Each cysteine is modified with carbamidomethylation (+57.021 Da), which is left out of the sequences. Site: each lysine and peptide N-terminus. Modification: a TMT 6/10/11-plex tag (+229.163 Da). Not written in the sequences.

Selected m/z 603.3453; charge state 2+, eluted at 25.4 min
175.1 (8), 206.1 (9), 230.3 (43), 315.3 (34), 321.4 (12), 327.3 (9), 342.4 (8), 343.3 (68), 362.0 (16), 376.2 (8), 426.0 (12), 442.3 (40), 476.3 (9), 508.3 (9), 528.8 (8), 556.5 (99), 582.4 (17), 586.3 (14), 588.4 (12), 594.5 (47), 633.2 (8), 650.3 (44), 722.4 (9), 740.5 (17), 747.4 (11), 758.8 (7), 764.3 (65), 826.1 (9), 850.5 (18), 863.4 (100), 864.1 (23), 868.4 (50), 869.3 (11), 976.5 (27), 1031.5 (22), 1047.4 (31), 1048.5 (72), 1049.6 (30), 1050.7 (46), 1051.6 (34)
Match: LVNPSQYR [very strong]
Modified residues: only the fixed ones | Chemical formula: C51[13C]4H89N14[15N]O15 | Neutral mass: 1204.676 Da | Residues the ladder does not order: P4-S5
Fragment assignments:
175.1 → y1
650.3 → y5
764.3 → y6
863.4 → y7
343.3 → b1
442.3 → b2
556.5 → b3
740.5 → b5
868.4 → b6
1031.5 → b7
633.2 → y5-NH3
747.4 → y6-NH3
722.4 → b5-H2O
850.5 → b6-H2O
315.3 → a1
594.5 → p-H2O²⁺
869.3 → b6 M+1

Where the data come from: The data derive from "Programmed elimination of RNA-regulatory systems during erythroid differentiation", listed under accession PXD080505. Organisms in this study: Homo sapiens and Mus musculus. Experimental condition: material: sorted blood reticulocytes; method: TMT multiplexed, SPS-MS3 with FAIMS; fraction: BPRP fraction 10. The digest was prepared with trypsin. Fragmentation = CID. Fragment masses are of low resolution, good to about 0.5 m/z.